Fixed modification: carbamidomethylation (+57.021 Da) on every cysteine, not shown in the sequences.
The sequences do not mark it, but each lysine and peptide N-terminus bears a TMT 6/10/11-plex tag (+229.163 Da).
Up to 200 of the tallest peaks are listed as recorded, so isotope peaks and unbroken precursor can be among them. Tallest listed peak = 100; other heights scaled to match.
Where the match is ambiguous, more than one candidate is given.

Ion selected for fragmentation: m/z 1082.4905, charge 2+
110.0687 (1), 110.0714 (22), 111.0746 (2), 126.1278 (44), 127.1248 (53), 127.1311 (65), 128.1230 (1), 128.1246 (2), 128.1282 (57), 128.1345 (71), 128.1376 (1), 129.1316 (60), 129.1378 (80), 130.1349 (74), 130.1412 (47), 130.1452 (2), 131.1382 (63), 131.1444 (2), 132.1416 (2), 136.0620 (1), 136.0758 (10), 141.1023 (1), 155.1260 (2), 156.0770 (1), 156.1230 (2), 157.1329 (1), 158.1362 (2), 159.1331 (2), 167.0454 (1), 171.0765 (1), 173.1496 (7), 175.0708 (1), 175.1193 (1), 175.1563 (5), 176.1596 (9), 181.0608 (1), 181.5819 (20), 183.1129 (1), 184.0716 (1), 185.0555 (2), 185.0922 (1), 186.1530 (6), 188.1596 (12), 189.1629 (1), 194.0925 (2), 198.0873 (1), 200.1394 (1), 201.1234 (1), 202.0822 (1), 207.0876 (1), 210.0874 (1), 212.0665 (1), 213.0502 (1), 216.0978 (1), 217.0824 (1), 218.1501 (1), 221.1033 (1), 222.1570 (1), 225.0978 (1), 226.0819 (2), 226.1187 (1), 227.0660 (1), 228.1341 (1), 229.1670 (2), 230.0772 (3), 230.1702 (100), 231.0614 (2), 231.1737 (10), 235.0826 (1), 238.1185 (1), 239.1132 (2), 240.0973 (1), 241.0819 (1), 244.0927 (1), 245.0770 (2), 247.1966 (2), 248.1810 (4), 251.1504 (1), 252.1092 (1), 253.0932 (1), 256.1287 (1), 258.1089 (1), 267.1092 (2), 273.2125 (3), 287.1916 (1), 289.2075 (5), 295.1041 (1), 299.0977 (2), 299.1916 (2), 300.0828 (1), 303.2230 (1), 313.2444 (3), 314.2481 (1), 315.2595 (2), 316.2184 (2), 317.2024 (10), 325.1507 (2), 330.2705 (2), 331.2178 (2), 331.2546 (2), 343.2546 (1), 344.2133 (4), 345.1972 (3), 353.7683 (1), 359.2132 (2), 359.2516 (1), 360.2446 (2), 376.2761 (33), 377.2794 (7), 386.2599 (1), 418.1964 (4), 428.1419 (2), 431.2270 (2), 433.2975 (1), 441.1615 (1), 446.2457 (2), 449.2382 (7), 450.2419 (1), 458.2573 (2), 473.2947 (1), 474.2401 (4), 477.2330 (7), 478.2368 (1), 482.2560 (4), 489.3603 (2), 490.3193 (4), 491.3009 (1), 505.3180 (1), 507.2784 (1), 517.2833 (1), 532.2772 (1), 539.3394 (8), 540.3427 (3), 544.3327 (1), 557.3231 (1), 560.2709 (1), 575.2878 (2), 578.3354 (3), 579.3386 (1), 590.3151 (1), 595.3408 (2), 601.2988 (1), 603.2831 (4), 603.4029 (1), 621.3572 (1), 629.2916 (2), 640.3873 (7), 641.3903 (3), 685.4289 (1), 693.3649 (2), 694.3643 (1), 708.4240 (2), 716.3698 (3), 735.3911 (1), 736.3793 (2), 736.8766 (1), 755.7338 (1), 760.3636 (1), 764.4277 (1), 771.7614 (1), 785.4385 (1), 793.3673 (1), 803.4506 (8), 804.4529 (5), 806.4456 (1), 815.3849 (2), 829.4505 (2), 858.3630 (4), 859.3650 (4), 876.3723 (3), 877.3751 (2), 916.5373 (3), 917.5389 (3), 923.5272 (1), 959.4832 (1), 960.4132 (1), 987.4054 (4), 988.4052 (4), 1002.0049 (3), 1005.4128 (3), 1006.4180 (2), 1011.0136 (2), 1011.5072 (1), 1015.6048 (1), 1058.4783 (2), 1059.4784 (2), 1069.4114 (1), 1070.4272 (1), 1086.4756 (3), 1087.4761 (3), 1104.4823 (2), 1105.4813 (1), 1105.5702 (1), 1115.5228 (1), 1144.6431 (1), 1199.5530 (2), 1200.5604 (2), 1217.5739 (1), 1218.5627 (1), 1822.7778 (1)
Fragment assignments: 126.1278 [reporter ion], 127.1248 [reporter ion], 127.1311 [reporter ion], 128.1230 [reporter ion], 128.1246 [reporter ion], 128.1282 [reporter ion], 128.1345 [reporter ion], 128.1376 [reporter ion], 129.1316 [reporter ion], 129.1378 [reporter ion], 130.1349 [reporter ion], 130.1412 [reporter ion], 130.1452 [reporter ion], 131.1382 [reporter ion], 131.1444 [reporter ion], 132.1416 [reporter ion 13C], 136.0758 [imm(Y)], 230.1702 [cleaved tag], 231.1737 [cleaved tag 13C], 289.2075 [a1], 317.2024 [b1], 359.2516 [y1-NH3], 376.2761 [y1], 377.2794 [y1 13C], 449.2382 [a2], 450.2419 [a2 13C], 477.2330 [b2], 478.2368 [b2 13C], 539.3394 [y2], 540.3427 [y2 13C], 560.2709 [b3-CH4SO], 640.3873 [y3], 641.3903 [y3 13C], 785.4385 [y4-H2O], 803.4506 [y4], 804.4529 [y4 13C], 916.5373 [y5], 917.5389 [y5 13C], 1015.6048 [y6], 1144.6431 [y7]
Assignment: SCM(+15.99)S(+79.97)NDEVIYTYK
Conf.: 0.99
Mods: oxidation on M3 and phosphorylation on S4
Molecular formula: C84[13C]8H145N18[15N]2O33PS2
Bond coverage: 9 of 12
From protein: Protein transport protein SEC16, putative (PF3D7_1119900, Q8IIG8)
Protein positions: 1231-1243
Measured neutral mass: 2162.966 Da
Order not fixed by the main ion series: M3-D6

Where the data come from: This sample is of Plasmodium falciparum 3D7 origin. Conditions of this sample: strain: 3D7 DiCre PP7-HA:loxP; material: schizonts (saponin-lysed parasite pellet); medium: RPMI 1640 with Albumax II in human erythrocytes; extract: SMOAC phosphopeptide enrichment, basic reversed-phase fractionation; tmt channels: vehicle (DMSO) vs rapamycin-induced PP7 disruption, 5 each; fraction: fraction 4. Proteolysis: trypsin. The measurements used Orbitrap Eclipse as the mass spectrometer and HCD for fragmentation.